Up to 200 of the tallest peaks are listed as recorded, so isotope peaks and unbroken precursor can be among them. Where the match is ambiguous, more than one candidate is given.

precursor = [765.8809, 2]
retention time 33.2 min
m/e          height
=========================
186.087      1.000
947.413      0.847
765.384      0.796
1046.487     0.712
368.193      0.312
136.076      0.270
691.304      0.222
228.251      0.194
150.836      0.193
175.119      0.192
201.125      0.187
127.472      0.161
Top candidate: ANVTVVGAQWGDEGK
P(correct): 0.90
Molecular formula: C66H103N19O23 | Calculated monoisotopic mass: 1529.7474 Da | Intensity explained: 64% | Organism: Caulobacter vibrioides | Neutral mass: 1529.747 Da | Stretches of unproven order: A1-N2, V3-V5, G7-Q9, W10-K15
Fragment annotation:
186.087: b2
201.125: VT internal
368.193: b4-H2O
691.304: y6
947.413: y9
1046.487: y10

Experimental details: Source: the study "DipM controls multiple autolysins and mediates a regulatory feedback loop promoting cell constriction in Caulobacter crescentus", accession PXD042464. In terms of species, the sample is from Caulobacter vibrioides. The sample: strain: NA1000 derivative; material: cells; extract: anti-FLAG co-immunoprecipitation after formaldehyde crosslinking. Proteins were subjected to digestion with trypsin. Precursors were fragmented using HCD; instrument: Q Exactive Plus.